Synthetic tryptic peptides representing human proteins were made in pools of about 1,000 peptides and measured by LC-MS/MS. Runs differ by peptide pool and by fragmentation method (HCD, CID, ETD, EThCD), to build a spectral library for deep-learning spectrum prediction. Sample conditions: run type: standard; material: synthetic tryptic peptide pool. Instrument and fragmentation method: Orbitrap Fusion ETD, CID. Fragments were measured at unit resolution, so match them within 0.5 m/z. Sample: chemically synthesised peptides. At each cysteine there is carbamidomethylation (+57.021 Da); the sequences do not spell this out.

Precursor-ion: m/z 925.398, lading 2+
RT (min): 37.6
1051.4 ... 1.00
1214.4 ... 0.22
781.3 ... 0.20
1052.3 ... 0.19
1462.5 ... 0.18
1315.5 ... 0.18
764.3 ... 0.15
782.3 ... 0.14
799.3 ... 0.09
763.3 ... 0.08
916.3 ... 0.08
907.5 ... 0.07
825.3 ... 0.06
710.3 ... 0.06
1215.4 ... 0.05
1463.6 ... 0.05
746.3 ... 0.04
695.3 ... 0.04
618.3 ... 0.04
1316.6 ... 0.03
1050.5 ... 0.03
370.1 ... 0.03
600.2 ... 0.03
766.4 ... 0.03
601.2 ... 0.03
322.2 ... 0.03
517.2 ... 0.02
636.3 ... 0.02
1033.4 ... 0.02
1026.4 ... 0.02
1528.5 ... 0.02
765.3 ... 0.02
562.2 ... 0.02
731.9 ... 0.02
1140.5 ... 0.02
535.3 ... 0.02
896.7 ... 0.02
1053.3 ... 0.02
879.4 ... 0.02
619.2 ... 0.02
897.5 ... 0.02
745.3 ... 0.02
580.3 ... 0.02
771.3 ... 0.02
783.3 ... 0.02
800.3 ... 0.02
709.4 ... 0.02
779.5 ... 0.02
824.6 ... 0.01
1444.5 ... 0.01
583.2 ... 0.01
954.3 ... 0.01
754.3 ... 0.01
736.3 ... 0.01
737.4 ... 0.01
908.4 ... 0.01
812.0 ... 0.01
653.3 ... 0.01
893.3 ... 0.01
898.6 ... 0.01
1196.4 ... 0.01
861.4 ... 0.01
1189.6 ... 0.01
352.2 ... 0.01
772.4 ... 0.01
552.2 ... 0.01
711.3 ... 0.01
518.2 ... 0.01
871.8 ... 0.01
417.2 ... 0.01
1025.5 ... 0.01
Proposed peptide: SNSVFTYPEN[+0.9840]GTDDFR
Chance of being right: 98%
Bonds covered: 8 of 15
Precursor neutral mass: 1848.781 Da
Residues the ladder does not order: S1-V4, P8-E9, T12-D14, F15-R16
Peak assignments: 322.2 y2; 370.1 b4-H2O; 517.2 b5-H2O; 618.3 b6-H2O; 636.3 b6; 653.3 y5; 710.3 y6; 711.3 y6 isotope; 731.9 y12++; 781.3 b7-H2O; 799.3 b7; 800.3 b7 isotope; 825.3 y7; 916.3 parent-H2O++; 1033.4 y9-H2O; 1051.4 y9; 1052.3 y9 isotope; 1214.4 y10; 1215.4 y10 isotope; 1315.5 y11; 1316.6 y11 isotope; 1462.5 y12; 1463.6 y12 isotope; 1528.5 b14